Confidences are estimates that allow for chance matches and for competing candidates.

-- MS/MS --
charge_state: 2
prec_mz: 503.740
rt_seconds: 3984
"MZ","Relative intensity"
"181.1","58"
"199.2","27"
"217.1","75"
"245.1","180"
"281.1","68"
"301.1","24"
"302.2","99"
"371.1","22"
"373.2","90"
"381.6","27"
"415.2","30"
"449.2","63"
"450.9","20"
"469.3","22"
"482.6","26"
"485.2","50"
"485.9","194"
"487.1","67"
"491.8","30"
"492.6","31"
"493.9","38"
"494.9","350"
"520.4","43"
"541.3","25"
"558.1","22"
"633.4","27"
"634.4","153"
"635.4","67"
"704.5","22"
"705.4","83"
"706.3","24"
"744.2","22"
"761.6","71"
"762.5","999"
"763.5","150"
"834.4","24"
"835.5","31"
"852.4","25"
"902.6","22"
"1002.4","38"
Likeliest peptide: DEGANAFFK(+8) [99%]
Elemental formula: C39[13C]6H63N9[15N]2O15
Explained intensity: 73%
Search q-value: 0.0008
Protein: ADP/ATP translocase 1 (Slc25a4, P48962)
Protein positions: 264-272
Organism: Mus musculus
Measured neutral mass: 1005.465 Da
Marked peaks:
ion	m/z
y7	762.5
precursor-H2O++	494.9
b2	245.1
y5	634.4
y7 M+1	763.5
b3 or y2	302.2
b4	373.2
y6	705.4
a2	217.1
y5 M+1	635.4
y3	449.2
y4	520.4
b8-NH3	835.5
b8	852.4
b6-NH3	541.3
y6 M+1	706.3
b8-H2O	834.4
b6	558.1
b5-H2O	469.3

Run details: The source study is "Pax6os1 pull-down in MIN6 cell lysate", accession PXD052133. Organism of origin: Mus musculus. Sample conditions: strain: MIN6; material: cell lysate; treatment: RNA pull-down; bait: Pax6os1 (heavy) mixed with Slc16a1 3' UTR control (light). enzyme=trypsin. Instrument: Orbitrap Fusion (fragmentation by CID). Fragments were measured at unit resolution, so match them within 0.5 m/z.